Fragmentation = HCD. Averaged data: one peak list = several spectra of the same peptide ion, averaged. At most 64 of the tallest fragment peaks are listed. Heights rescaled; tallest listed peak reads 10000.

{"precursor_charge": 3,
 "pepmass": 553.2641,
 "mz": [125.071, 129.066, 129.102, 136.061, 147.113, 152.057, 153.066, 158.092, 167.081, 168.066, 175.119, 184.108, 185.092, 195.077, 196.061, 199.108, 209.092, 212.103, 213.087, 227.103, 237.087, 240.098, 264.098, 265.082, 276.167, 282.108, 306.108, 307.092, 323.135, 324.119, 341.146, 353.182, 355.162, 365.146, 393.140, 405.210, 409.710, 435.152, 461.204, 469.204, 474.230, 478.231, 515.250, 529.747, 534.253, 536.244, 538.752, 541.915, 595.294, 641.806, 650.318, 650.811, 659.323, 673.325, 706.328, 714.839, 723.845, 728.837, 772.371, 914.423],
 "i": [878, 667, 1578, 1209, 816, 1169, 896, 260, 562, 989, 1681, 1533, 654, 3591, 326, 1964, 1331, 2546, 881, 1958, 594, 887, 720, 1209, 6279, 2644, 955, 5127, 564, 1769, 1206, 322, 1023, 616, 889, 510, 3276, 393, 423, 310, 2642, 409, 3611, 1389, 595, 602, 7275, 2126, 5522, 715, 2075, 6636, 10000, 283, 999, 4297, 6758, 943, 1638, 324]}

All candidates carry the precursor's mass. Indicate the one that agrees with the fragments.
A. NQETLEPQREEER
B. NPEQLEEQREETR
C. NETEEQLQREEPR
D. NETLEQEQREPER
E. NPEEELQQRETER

NPEQLEEQREETR, listed as B.

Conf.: confident, 99%
Matched peaks:
* 659.323 = y10++
* 538.752 = y8++
* 723.845 = y11++
* 650.811 = y10-NH3++
* 276.167 = y2+
* 595.294 = y9++
* 714.839 = y11-H2O++
* 515.250 = y12+++
* 195.077 = b2-NH3+
* 409.710 = y6++
* 474.230 = y7++
* 212.103 = b2+
* 650.318 = y10-H2O++
* 199.108 = internal-PE-CO
* 227.103 = internal-PE
* 324.119 = b3-NH3+
* 175.119 = y1+
* 772.371 = y12++
* 184.108 = a2+
* 529.747 = y8-H2O++
* 209.092 = internal-PE-H2O
* 341.146 = b3+
* 355.162 = internal-PEQ
* 534.253 = y4+
* 323.135 = b3-H2O+
* 405.210 = y3+
* 469.204 = b4+
* 673.325 = y5-NH3+
* 158.092 = y1-NH3+